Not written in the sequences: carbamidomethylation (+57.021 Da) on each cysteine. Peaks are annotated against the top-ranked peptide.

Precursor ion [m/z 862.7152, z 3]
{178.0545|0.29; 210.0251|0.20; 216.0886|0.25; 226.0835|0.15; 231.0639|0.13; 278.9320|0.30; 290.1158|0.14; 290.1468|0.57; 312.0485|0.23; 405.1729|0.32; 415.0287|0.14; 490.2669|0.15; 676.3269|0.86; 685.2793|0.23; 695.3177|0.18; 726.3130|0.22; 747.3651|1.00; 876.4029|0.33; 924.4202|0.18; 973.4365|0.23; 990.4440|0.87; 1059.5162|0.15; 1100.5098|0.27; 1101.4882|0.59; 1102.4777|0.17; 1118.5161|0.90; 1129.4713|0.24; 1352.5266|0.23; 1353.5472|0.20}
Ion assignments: 231.06 (internal DD), 290.15 (y2), 405.17 (y3), 676.33 (y6), 685.28 (b12(2+)), 695.32 (b6), 726.31 (b13-NH3(2+)), 747.37 (y7), 876.40 (y8), 924.42 (b8), 973.44 (y9-NH3), 990.44 (y9), 1100.51 (y10-H2O), 1101.49 (y10-NH3), 1102.48 (y20-H2O(2+)), 1118.52 (y10), 1352.53 (b12-NH3)
Leading candidate: QVHNESQTSEDNVQNEAGTIDDR (90%)
Modifications: none
Monoisotopic mass: 2585.1226 Da
Explained intensity: 75%
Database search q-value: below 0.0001
Precursor neutral mass: 2585.124 Da
Order not shown by the fragments: Q1-S6, Q7-T8, S9-N12, G18-I20, D22-R23

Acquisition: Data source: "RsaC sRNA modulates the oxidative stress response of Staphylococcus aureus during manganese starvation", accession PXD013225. The biological material was derived from Staphylococcus aureus. Recorded for this sample: material: cytoplasmic proteins; method: label-free nanoLC-MS/MS. Peptides were produced with trypsin as the protease.